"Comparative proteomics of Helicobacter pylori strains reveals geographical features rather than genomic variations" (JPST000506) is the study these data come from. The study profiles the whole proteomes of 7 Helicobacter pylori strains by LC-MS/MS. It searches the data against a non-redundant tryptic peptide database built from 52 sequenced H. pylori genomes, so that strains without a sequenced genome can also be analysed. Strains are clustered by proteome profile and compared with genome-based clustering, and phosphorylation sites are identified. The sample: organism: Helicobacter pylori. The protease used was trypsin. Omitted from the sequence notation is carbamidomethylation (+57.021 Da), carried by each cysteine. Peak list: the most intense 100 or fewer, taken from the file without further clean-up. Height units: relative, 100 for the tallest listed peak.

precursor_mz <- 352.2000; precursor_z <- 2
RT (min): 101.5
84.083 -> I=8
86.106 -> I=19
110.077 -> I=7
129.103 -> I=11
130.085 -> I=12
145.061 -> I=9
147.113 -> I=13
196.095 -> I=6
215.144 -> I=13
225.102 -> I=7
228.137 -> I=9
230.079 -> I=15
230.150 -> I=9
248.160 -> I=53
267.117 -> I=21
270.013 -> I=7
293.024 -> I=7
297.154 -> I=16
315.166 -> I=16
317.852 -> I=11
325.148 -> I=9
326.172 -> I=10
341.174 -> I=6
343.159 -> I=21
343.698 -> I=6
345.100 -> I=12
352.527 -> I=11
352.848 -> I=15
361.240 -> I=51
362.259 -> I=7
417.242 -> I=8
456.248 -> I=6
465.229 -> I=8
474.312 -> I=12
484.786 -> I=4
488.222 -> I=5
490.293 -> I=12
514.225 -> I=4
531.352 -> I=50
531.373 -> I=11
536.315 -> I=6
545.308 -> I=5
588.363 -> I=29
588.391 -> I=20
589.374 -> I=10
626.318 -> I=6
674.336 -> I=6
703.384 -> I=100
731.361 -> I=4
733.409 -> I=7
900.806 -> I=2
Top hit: N[Deamidated]GGIITK
Probability correct: 0.90
PTMs: deamidation on N1
Elemental formula: C30H54N8O11
Calculated monoisotopic mass: 702.3912 Da
Precursor error: -8.2 ppm
Matched intensity: 42%
Peak identities: 129.103 -> y_1-H2O; 130.085 -> y_1-NH3; 145.061 -> a_2; 147.113 -> y_1; 230.079 -> b_3; 230.150 -> y_2-H2O; 248.160 -> y_2; 315.166 -> a_4; 325.148 -> b_4-H2O; 343.159 -> b_4; 361.240 -> y_3; 456.248 -> b_5; 531.352 -> y_5; 588.363 -> y_6